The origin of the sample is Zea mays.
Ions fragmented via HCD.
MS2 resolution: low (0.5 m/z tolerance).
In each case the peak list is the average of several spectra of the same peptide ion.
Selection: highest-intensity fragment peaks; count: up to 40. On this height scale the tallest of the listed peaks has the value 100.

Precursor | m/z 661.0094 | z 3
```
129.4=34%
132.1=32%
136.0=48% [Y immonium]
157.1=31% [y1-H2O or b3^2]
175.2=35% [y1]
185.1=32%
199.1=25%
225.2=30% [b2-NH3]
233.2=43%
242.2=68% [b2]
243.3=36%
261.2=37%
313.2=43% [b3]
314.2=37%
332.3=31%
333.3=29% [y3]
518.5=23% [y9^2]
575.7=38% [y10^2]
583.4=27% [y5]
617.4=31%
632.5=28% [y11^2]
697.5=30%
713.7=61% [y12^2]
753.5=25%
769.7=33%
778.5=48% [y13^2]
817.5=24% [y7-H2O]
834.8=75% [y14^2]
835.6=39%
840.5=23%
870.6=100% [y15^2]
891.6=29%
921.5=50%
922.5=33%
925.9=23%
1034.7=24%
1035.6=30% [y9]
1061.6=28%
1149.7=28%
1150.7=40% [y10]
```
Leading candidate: LQALEYLDLSHN(deam)HLTGR (99%)
Chemical formula: C87H137N25O28
Monoisotopic mass: 1980.0065 Da
Explained intensity: 52%
Backbone bonds with an ion: 10 of 16
Order taken from the database: L1-Q2, L9-N12, H13-L14, T15-G16